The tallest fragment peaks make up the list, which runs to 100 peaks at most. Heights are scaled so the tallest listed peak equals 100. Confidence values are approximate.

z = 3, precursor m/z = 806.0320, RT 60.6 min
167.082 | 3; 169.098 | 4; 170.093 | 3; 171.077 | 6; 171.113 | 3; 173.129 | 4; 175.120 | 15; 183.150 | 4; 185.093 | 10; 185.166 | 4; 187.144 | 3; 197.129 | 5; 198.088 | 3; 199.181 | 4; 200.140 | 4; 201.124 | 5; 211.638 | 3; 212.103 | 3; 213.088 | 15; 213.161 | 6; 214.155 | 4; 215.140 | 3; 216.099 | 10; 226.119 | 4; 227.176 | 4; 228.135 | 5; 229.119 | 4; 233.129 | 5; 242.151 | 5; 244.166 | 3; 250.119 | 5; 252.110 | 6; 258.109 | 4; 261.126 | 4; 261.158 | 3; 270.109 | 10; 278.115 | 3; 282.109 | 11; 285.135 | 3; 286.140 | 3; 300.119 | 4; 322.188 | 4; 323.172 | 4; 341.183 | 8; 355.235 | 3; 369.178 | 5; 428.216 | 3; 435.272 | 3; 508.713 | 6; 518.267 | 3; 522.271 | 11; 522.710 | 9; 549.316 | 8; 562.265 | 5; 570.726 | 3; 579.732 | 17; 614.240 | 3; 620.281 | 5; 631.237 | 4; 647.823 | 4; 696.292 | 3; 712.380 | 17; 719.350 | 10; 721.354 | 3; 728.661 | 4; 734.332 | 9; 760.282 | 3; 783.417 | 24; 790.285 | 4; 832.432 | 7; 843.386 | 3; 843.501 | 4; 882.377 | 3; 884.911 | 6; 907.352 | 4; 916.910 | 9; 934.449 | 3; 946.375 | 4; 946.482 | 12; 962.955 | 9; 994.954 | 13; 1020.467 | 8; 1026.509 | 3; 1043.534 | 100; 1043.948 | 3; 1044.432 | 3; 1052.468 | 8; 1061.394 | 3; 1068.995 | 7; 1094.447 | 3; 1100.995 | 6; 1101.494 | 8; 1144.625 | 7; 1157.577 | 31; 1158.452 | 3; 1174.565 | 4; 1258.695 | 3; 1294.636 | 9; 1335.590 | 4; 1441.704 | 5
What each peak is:
internal-SP-H2O	167.082
y1	175.120
internal-SP	185.093
b3-H2O	198.088
internal-NL-CO	200.140
internal-NP	212.103
internal-PD	213.088
b3	216.099
internal-NL	228.135
internal-PY-CO	233.129
internal-YN-CO	250.119
internal-HN	252.110
internal-PY	261.126
internal-LF	261.158
internal-PDG	270.109
internal-YN	278.115
internal-SPD-H2O	282.109
internal-FH	285.135
internal-SPD	300.119
y2	322.188
internal-PDGV	369.178
y3	435.272
y8++	522.271
y4	549.316
internal-PDGVM[+15.9949]D	631.237
y10++	647.823
y5	712.380
y11++	721.354
y18+++	734.332
y6	783.417
y13++	843.386
y14-CH4SO++	884.911
y14++	916.910
y7	946.482
y16-CH4SO++	962.955
y16++	994.954
y17-CH4SO++	1020.467
y8-NH3	1026.509
y8	1043.534
y17-NH3++	1043.948
y17++	1052.468
y18-CH4SO++	1068.995
y18++	1100.995
y18++ isotope	1101.494
y9	1157.577
y10	1294.636
y11	1441.704
Candidate sequences:
* AGSPDGVM[+15.9949]DEFHNPYAYNLFR | 99%
Molecular formula: C108H150N28O34S | Calculated monoisotopic mass: 2415.0590 Da | Explained intensity: 66% | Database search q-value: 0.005

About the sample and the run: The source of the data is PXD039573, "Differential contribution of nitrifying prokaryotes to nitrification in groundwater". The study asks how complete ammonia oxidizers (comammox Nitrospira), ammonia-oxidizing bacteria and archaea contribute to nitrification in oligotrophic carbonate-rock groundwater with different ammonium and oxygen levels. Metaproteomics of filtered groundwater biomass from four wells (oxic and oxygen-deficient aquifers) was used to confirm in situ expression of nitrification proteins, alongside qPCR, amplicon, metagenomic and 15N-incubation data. Conditions of this sample: material: groundwater filter biomass (0.2 µm); setting: karstic carbonate rock aquifer groundwater; extract: phenol-chloroform protein extract, in-gel tryptic digest. Protein cleavage by trypsin. Instrument: Q Exactive HF; fragmentation: HCD.